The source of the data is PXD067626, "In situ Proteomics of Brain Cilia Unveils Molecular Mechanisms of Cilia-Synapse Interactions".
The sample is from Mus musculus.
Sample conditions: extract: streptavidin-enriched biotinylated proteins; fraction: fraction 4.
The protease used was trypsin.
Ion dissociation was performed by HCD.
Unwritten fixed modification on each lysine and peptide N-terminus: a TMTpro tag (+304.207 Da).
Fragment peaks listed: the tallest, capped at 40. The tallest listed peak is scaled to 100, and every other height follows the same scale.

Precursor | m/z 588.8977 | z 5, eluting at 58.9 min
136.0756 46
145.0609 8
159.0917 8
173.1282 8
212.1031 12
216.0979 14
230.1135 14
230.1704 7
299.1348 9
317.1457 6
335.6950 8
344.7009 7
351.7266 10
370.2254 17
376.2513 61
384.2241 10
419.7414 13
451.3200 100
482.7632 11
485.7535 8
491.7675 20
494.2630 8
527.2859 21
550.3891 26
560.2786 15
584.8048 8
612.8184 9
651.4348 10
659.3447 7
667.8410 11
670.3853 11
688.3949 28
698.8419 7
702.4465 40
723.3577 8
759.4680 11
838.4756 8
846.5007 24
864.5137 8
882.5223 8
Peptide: unidentified
Observed mass: 2939.452 Da